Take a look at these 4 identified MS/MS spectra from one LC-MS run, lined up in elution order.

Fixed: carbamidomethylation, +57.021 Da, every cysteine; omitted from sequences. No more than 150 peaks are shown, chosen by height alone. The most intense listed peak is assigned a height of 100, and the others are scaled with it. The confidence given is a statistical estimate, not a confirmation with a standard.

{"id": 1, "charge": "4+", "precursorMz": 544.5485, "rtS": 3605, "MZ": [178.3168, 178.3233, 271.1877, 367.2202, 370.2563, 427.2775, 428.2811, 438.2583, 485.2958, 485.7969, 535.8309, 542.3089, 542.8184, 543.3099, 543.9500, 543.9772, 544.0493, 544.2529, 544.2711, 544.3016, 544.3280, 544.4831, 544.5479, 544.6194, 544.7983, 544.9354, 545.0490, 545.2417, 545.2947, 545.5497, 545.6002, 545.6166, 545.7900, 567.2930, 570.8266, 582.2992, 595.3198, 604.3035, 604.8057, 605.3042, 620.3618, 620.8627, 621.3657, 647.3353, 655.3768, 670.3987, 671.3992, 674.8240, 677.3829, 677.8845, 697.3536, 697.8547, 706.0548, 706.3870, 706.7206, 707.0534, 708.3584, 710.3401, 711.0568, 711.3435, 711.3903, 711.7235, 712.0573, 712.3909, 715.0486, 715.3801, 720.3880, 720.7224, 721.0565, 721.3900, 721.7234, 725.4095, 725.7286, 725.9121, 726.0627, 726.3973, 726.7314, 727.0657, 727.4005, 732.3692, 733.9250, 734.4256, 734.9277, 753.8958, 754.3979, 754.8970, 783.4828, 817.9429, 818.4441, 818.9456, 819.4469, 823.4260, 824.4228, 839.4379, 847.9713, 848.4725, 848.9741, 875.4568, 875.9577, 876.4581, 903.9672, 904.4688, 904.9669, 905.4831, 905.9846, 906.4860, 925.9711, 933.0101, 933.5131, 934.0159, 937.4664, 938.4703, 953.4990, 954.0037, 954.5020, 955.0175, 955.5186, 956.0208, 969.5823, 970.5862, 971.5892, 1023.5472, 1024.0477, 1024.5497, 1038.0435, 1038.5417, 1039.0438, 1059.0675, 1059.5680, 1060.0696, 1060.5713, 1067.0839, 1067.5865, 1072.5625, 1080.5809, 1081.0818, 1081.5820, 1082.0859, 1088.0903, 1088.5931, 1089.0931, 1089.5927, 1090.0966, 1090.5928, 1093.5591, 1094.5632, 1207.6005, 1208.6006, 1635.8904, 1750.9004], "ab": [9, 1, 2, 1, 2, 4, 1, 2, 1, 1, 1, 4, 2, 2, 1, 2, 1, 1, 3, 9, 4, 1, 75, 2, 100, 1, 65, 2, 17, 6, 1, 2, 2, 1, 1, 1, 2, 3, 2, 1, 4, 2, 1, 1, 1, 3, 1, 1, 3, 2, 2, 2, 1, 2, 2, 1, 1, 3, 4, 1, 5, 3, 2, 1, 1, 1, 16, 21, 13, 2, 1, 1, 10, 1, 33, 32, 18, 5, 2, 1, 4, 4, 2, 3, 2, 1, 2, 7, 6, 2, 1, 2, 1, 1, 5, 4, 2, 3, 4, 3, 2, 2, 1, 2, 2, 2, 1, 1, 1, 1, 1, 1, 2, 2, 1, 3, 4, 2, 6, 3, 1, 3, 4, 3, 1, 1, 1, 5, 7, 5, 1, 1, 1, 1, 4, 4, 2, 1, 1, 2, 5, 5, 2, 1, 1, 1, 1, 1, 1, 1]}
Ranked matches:
* RPVGDKLSVNGVNIMPDVHK, almost certain, 99%
Peak labels: 271.1877 -> c2, 367.2202 -> z3, 370.2563 -> c3, 427.2775 -> c4, 428.2811 -> c4 M+1, 485.2958 -> c9^2+, 485.7969 -> c9^2+ M+1, 542.3089 -> c5, 543.3099 -> c5 M+1, 544.5479 -> precursor^4+, 544.7983 -> precursor^4+ M+1, 545.0490 -> precursor^4+ M+2, 545.2947 -> precursor^4+ M+3, 570.8266 -> c11^2+, 595.3198 -> y5, 604.3035 -> z11^2+, 604.8057 -> z11^2+ M+1, 605.3042 -> z11^2+ M+2, 620.3618 -> c12^2+, 620.8627 -> c12^2+ M+1, 621.3657 -> c12^2+ M+2, 670.3987 -> c6, 671.3992 -> c6 M+1, 677.3829 -> c13^2+, 677.8845 -> c13^2+ M+1, 697.3536 -> z13^2+, 697.8547 -> z13^2+ M+1, 725.7286 -> precursor^3+, 733.9250 -> c14^2+, 734.4256 -> c14^2+ M+1, 734.9277 -> c14^2+ M+2, 753.8958 -> z14^2+, 754.3979 -> z14^2+ M+1, 754.8970 -> z14^2+ M+2, 783.4828 -> c7, 817.9429 -> z15^2+, 818.4441 -> z15^2+ M+1, 818.9456 -> z15^2+ M+2, 819.4469 -> z15^2+ M+3, 823.4260 -> z7, 824.4228 -> z7 M+1, 839.4379 -> y7, 847.9713 -> c16^2+, 848.4725 -> c16^2+ M+1, 848.9741 -> c16^2+ M+2, 875.4568 -> z16^2+, 875.9577 -> z16^2+ M+1, 876.4581 -> z16^2+ M+2, 903.9672 -> z17^2+, 904.4688 -> z17^2+ M+1, 904.9669 -> z17^2+ M+2, 905.4831 -> c17^2+, 905.9846 -> c17^2+ M+1, 906.4860 -> c17^2+ M+2, 937.4664 -> z8, 938.4703 -> z8+H, 955.0175 -> c18^2+, 955.5186 -> c18^2+ M+1, 956.0208 -> c18^2+ M+2, 969.5823 -> c9, 970.5862 -> c9 M+1, 971.5892 -> c9 M+2, 1023.5472 -> c19^2+, 1024.0477 -> c19^2+ M+1, 1024.5497 -> c19^2+ M+2, 1088.0903 -> precursor^2+, 1093.5591 -> z10, 1094.5632 -> z10+H, 1207.6005 -> z11, 1208.6006 -> z11+H, 1635.8904 -> z15+H

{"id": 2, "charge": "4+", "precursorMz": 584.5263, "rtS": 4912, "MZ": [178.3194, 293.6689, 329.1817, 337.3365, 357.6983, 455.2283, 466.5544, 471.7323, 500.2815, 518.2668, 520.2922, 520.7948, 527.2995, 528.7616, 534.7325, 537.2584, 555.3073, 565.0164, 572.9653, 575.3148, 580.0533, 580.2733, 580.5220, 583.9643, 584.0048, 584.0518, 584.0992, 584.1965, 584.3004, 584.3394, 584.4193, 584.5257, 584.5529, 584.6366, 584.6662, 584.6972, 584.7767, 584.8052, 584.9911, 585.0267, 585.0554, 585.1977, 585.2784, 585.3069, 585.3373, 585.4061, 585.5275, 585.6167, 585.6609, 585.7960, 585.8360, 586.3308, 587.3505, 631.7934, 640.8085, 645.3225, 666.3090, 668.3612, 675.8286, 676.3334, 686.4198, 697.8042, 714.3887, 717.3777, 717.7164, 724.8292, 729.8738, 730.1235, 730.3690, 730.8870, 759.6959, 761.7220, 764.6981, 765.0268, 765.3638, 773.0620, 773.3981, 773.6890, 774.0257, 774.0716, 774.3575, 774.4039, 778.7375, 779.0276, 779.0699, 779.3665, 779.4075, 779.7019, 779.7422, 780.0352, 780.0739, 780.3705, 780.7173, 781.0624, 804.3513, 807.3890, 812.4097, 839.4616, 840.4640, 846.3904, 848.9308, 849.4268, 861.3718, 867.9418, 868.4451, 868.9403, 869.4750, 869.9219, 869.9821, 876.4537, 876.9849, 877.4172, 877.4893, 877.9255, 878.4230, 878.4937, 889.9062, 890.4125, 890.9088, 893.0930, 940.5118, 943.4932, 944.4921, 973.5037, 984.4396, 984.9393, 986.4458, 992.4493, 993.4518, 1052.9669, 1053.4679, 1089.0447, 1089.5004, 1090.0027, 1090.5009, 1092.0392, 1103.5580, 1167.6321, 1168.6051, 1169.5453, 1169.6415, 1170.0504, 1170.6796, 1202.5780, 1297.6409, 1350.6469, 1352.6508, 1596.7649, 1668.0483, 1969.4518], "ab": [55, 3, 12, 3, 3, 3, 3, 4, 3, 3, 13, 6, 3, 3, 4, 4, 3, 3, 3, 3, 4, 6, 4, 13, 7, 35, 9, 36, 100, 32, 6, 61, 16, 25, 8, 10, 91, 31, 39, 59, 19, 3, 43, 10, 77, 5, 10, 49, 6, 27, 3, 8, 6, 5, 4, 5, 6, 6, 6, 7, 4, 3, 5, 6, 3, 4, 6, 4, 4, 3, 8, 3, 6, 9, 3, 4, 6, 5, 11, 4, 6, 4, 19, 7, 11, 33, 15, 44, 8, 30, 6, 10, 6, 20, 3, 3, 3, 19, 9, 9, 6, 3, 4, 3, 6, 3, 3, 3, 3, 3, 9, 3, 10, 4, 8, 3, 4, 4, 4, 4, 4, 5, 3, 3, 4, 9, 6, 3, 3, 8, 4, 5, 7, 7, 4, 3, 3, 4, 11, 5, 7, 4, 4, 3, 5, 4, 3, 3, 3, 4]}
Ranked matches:
* ITHVFNVDM[Oxidation]PYDPESYVHR, almost certain, 99%
Peak labels: 455.2283 -> b8-NH3^2+, 537.2584 -> b9^2+, 580.2733 -> precursor-NH3^4+, 580.5220 -> precursor-NH3^4+ M+1, 584.5257 -> precursor^4+, 631.7934 -> y10^2+, 645.3225 -> z5, 675.8286 -> c11^2+, 676.3334 -> c11^2+ M+1, 724.8292 -> b12^2+, 779.0276 -> precursor^3+, 804.3513 -> z13^2+, 846.3904 -> c14^2+, 861.3718 -> z14^2+, 889.9062 -> c15^2+, 890.4125 -> c15^2+ M+1, 890.9088 -> c15^2+ M+2, 943.4932 -> c8, 944.4921 -> c8 M+1, 984.4396 -> z16^2+, 986.4458 -> z8, 992.4493 -> y16^2+, 1052.9669 -> z17^2+, 1053.4679 -> z17^2+ M+1, 1089.5004 -> c18^2+, 1090.0027 -> c18^2+ M+1, 1090.5009 -> c18^2+ M+2, 1350.6469 -> c11

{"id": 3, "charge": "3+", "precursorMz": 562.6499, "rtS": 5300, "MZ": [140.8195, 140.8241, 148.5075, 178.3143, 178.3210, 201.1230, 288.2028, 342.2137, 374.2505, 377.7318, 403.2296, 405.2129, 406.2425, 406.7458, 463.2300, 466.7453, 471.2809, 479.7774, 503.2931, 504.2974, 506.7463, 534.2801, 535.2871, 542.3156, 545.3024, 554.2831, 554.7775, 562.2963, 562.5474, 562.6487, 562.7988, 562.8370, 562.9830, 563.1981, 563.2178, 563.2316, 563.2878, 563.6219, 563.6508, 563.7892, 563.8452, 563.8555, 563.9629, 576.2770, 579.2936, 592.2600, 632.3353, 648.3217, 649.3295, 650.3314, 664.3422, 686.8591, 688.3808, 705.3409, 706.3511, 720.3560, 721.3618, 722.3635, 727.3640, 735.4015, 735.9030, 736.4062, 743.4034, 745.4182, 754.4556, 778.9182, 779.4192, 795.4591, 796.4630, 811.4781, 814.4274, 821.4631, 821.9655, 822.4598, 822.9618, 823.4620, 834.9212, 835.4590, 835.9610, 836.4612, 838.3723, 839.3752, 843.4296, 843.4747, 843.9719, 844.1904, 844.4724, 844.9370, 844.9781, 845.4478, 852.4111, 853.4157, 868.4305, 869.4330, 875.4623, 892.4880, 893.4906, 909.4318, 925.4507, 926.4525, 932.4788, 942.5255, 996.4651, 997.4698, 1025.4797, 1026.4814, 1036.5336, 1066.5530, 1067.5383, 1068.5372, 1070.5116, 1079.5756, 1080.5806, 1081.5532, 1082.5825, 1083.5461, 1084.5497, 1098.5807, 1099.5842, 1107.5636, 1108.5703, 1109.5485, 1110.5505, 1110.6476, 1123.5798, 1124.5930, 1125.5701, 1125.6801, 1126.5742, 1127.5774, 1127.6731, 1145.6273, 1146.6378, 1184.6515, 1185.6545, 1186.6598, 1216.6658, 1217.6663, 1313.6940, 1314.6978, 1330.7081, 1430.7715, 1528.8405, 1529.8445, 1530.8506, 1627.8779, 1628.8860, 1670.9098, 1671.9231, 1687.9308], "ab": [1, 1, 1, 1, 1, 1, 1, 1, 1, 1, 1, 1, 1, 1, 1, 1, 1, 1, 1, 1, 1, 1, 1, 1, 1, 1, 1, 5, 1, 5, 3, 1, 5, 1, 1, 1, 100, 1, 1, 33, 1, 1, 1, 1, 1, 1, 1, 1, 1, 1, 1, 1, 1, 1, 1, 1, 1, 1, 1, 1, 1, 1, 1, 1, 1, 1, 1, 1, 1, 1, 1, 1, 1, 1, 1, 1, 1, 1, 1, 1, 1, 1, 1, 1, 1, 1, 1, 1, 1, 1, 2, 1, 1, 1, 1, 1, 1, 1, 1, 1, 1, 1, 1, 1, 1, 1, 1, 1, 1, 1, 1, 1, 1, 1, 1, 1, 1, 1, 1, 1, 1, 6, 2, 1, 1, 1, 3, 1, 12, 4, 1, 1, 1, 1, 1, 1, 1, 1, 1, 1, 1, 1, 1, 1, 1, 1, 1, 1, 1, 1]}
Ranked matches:
* ISREEIFGPVANVVR, highly likely, 90%
Peak labels: 201.1230 -> b2, 374.2505 -> c3, 377.7318 -> y7^2+, 406.2425 -> y8^2+, 406.7458 -> y8^2+ M+1, 466.7453 -> b8^2+, 471.2809 -> z4, 479.7774 -> y9^2+, 503.2931 -> c4, 504.2974 -> c4 M+1, 542.3156 -> z5, 562.6487 -> precursor^3+, 562.9830 -> precursor^3+ M+1, 632.3353 -> c5, 735.4015 -> z13^2+, 735.9030 -> z13^2+ M+1, 736.4062 -> z13^2+ M+2, 745.4182 -> c6, 754.4556 -> y7, 778.9182 -> z14^2+, 795.4591 -> z8, 796.4630 -> z8+H, 811.4781 -> y8, 843.4747 -> precursor^2+, 875.4623 -> b7, 892.4880 -> c7, 893.4906 -> c7 M+1, 932.4788 -> b8, 942.5255 -> z9, 1145.6273 -> c10, 1146.6378 -> c10 M+1, 1184.6515 -> z11, 1185.6545 -> z11+H, 1186.6598 -> z11+H M+1, 1216.6658 -> c11, 1217.6663 -> c11 M+1, 1313.6940 -> b12, 1314.6978 -> z12+H, 1330.7081 -> c12, 1528.8405 -> c14, 1529.8445 -> c14 M+1, 1530.8506 -> c14 M+2
Another precursor seems to contribute: LSGFGNFDLR [z=2] - 288.2028 -> y2, 403.2296 -> y3, 405.2129 -> b4, 576.2770 -> b6, 664.3422 -> y5, 721.3618 -> y6, 838.3723 -> b8, 868.4305 -> y7, 925.4507 -> y8

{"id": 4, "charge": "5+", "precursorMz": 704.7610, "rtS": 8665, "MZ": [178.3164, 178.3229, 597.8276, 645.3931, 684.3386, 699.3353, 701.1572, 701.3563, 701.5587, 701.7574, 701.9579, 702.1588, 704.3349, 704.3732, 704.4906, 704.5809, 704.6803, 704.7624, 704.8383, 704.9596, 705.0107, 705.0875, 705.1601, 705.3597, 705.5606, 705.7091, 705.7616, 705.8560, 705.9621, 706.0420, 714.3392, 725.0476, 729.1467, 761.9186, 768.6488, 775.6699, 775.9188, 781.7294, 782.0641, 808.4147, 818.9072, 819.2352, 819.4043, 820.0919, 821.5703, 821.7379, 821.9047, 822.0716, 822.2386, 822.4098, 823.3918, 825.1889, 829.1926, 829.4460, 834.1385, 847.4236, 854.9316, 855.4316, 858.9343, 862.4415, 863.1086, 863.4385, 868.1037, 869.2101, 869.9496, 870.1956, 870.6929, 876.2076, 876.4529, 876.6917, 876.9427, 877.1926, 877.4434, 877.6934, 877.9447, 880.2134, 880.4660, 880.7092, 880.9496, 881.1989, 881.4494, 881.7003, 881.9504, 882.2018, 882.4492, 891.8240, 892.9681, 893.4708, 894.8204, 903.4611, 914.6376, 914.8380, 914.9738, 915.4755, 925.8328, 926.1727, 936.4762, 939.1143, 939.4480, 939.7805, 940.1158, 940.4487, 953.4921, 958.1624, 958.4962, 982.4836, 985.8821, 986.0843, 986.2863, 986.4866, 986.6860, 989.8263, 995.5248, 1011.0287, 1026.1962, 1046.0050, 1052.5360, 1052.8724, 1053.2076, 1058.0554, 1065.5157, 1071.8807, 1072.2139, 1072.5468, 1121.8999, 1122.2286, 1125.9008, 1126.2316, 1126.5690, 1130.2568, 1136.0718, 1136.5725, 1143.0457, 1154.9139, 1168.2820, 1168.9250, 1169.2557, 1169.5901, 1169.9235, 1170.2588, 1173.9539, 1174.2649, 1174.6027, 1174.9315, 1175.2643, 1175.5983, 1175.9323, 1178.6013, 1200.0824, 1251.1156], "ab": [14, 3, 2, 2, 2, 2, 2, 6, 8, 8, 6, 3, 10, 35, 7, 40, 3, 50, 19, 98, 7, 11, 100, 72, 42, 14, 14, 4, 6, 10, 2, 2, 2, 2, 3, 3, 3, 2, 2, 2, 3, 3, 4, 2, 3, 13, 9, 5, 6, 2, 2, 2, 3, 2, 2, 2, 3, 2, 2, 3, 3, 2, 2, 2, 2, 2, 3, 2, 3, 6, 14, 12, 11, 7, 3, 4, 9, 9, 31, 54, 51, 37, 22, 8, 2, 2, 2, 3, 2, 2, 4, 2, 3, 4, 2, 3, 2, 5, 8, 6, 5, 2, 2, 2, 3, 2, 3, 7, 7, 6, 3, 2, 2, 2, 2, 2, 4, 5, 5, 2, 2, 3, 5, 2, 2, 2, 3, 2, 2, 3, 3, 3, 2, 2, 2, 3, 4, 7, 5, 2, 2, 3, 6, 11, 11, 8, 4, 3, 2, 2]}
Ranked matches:
* QYGTPTTVAELADHTLLGFTHTETLNHWPLR, highly likely, 90%
Peak labels: 701.1572 -> precursor-H2O^5+, 701.3563 -> precursor-NH3^5+, 701.5587 -> precursor-NH3^5+ M+1, 701.7574 -> precursor-NH3^5+ M+2, 701.9579 -> precursor-NH3^5+ M+3, 704.7624 -> precursor^5+, 704.9596 -> precursor^5+ M+1, 705.1601 -> precursor^5+ M+2, 705.3597 -> precursor^5+ M+3, 725.0476 -> y18^3+, 781.7294 -> z20^3+, 782.0641 -> z20^3+ M+1, 854.9316 -> y14^2+, 855.4316 -> y14^2+ M+1, 862.4415 -> z22^3+, 903.4611 -> z15^2+, 936.4762 -> c9, 958.1624 -> y25^3+, 958.4962 -> y25^3+ M+1, 1052.5360 -> z28^3+, 1052.8724 -> z28^3+ M+1, 1053.2076 -> z28^3+ M+2, 1065.5157 -> c10, 1136.0718 -> c21^2+, 1136.5725 -> c21^2+ M+1, 1178.6013 -> c11, 1251.1156 -> c23^2+

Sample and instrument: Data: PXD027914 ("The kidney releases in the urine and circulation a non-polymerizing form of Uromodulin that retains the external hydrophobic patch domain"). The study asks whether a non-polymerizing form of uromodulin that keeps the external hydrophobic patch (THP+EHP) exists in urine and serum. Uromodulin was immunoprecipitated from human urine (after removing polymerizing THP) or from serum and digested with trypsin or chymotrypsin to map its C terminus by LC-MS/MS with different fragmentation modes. Experimental condition: organism: Homo sapiens; method: Orbitrap Fusion Lumos, trypsin digest, EThcD. The protein sample was treated with trypsin for digestion. Fragmentation | EThcD.